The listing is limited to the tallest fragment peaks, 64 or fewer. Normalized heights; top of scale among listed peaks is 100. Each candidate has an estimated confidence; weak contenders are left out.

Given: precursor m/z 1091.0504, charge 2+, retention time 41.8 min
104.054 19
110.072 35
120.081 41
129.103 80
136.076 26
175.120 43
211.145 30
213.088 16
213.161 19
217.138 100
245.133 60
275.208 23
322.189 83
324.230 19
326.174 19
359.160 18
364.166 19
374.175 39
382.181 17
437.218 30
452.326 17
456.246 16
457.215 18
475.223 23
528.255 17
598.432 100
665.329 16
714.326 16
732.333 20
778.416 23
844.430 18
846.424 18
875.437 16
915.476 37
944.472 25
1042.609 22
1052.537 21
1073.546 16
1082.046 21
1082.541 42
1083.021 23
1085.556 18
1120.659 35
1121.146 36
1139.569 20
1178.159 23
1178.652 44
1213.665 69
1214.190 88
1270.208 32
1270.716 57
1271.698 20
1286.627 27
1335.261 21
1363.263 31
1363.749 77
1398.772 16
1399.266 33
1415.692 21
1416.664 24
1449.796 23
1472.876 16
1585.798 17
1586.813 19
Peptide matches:
- FFSLTGLEFSHHLIDDFR | 99%
Theoretical neutral mass: 2180.0691 Da; Cleavages seen: 12 of 17; Source protein: Sulfite reductase, dissimilatory-type subunit beta (dsvB, P45575); Neutral mass: 2180.086 Da; Residues the ladder does not order: F1-S3, L4-T5, G6-L7, I14-D15
Peak labels: 322.19 [y2], 175.12 [y1], 1082.54 [precursor-NH3²⁺], 120.08 [imm(F)], 915.48 [y7], 110.07 [imm(H)], 437.22 [y3], 1286.63 [y10], 778.42 [y6], 1082.05 [precursor-H2O²⁺], 1052.54 [y8], 1415.69 [y11], 1139.57 [y9], 1586.81 [y13 M+1], 364.17 [b3-H2O], 1585.80 [y13], 382.18 [b3], 665.33 [y5]

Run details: Species listed for the study: Nitratidesulfovibrio vulgaris str. Hildenborough and Methanococcus maripaludis S2. Recorded for this sample: material: whole cells; medium: CCMA medium, anaerobic, 37 °C; time: stationary phase. Digestion of the proteins employed trypsin. Peptides were fragmented with HCD and the spectra were recorded on Orbitrap Exploris 480.